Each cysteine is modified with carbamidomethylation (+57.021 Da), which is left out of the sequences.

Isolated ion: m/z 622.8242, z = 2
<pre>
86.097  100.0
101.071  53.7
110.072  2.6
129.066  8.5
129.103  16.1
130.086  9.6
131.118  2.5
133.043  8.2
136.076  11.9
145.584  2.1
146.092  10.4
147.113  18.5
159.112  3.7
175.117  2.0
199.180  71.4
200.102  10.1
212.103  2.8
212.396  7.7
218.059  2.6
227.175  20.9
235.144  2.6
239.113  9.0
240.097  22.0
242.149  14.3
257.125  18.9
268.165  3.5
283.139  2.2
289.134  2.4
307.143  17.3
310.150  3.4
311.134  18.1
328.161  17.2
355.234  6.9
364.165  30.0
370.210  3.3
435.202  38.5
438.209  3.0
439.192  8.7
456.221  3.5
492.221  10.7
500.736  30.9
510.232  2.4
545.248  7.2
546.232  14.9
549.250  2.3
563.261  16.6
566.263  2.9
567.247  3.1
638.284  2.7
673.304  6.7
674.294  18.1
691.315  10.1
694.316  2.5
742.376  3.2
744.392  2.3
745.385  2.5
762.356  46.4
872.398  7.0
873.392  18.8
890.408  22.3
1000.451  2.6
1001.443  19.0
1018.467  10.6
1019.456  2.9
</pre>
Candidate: LLQQAQQAGCK
Confidence: near certain, 99%
Mods: only the fixed ones; Chemical formula: C51H89N17O17S; Mass error: -0.4 ppm; Share of listed intensity explained: 76%; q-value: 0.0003; Order not fixed by the main ion series: none
Fragment matches: Imm-L/I at 86.097; a2 at 199.180; Imm-Q at 101.071; y7 at 762.356; y4 at 435.202; y3 at 364.165; y8 at 890.408; b2 at 227.175; y9-NH3 at 1001.443; internal-QQ at 257.125; y8-NH3 at 873.392; y1 at 147.113; y6-NH3 at 674.294; y2 at 307.143; internal-QQA at 328.161; y5 at 563.261; y1-H2O at 129.103; y5-NH3 at 546.232; internal-LQ at 242.149; y9 at 1018.467; internal-QA at 200.102; y6 at 691.315; y1-NH3 at 130.086; internal-AG at 129.066; Imm-C(cam) at 133.043; b3 at 355.234; internal-QQAQ at 456.221; internal-LQQ at 370.210; internal-GC at 218.059; y2-H2O at 289.134

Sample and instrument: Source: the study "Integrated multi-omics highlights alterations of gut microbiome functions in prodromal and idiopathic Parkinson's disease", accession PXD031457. Experimental condition: organism: human gut metagenome; material: feces. Digestion was done with trypsin. For these measurements the instrument was Q Exactive HF.